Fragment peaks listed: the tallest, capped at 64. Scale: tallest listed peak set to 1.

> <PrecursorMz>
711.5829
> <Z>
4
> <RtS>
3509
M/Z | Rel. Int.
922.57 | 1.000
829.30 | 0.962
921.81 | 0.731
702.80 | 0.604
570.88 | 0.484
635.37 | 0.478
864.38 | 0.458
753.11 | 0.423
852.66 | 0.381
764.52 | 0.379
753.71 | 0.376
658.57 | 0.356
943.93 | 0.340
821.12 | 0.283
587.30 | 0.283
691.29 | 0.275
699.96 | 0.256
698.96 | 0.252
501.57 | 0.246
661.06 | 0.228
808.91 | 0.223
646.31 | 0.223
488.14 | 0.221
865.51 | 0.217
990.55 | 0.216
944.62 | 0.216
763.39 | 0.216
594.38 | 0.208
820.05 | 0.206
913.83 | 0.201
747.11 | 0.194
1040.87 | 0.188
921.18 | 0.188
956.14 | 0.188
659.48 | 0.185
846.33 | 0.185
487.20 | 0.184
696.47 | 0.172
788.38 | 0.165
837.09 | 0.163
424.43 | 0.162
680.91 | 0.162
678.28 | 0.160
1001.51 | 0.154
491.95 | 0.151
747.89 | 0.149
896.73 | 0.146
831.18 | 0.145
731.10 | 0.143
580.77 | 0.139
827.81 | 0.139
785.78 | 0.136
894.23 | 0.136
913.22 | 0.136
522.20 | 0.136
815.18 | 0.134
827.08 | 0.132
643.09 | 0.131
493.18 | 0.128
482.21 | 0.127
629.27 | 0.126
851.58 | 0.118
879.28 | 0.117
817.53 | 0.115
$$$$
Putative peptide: no peptide assigned
Precursor neutral mass: 2842.302 Da

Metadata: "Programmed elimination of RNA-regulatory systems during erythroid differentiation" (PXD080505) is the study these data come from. Species in the dataset: Homo sapiens and Mus musculus. Experimental condition: material: sorted blood reticulocytes; method: TMT multiplexed, SPS-MS3 with FAIMS; fraction: BPRP fraction 07. Proteins were digested with trypsin. Dissociation method: CID. MS2 resolution: low (0.5 m/z tolerance).